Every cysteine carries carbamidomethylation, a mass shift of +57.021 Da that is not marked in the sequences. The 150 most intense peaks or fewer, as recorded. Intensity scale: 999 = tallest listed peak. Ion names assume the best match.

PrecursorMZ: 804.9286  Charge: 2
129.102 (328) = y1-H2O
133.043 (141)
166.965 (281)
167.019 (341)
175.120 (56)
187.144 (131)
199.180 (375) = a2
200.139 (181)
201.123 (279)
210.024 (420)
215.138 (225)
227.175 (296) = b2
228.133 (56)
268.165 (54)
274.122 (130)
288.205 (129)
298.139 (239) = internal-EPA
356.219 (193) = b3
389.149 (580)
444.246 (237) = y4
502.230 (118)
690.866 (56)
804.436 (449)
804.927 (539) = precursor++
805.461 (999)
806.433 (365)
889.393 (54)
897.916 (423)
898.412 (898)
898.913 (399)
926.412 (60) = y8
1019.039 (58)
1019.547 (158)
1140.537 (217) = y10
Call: LLELTLTDHEPAEK
Confidence: fairly high
PTMs: none; Formula: C71H117N17O25; Calculated monoisotopic mass: 1607.8407 Da; Precursor mass error: +1.2 ppm; Protein: Succinylglutamate desuccinylase (astE, Q88EI7); Protein positions: 7-20; Order taken from the database: T5-L6, T7-E10, P11-K14

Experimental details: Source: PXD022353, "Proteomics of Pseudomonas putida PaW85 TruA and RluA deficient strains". Sample source (organism): Pseudomonas putida KT2440. Experimental condition: strain: PaW85 (KT2440 isogenic); material: whole cells; genotype: rluA deletion; medium: M9 glucose + casamino acids; time: mid-log phase. Digestion protease: trypsin. Instrument of acquisition: LTQ Orbitrap XL.